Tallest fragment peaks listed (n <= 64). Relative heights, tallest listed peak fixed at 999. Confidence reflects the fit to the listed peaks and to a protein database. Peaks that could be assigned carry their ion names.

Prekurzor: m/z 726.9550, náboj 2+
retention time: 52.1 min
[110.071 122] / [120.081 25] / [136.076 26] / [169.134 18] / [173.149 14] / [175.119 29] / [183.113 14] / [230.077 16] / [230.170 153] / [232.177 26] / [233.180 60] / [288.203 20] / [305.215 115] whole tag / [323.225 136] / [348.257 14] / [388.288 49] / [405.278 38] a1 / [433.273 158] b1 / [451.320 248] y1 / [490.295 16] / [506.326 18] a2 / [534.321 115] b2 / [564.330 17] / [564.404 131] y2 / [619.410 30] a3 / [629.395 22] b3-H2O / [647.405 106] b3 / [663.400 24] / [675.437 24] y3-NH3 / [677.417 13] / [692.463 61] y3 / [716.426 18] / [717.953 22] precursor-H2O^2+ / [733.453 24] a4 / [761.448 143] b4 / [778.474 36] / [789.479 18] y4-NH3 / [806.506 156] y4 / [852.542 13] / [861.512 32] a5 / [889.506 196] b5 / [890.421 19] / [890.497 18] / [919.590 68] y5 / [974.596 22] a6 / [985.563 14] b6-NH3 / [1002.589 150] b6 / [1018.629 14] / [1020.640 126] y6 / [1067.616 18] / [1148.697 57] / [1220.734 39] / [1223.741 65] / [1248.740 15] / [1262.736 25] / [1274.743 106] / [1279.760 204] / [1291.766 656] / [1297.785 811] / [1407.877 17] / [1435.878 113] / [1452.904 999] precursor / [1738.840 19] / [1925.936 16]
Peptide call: [TMTpro]-QTLNQLK[TMTpro]
Reliability: very high, 99%
Modifications: a TMTpro tag on the N-terminus and a TMTpro tag on K7 | Intensity explained: 50% | Bonds covered: 6 of 6 | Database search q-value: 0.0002 | Species: Rattus norvegicus | Observed mass: 1451.895 Da

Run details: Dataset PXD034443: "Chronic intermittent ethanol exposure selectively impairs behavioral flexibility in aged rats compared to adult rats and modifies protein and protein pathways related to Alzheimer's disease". The specimen is from Rattus norvegicus. Conditions of this sample: material: hippocampus; time: young adult (8 weeks old at start); tmt mix: ethanol gavage and water gavage rats; fraction: 11. Protease for the digest: trypsin. The instrument in this experiment was Q Exactive HF.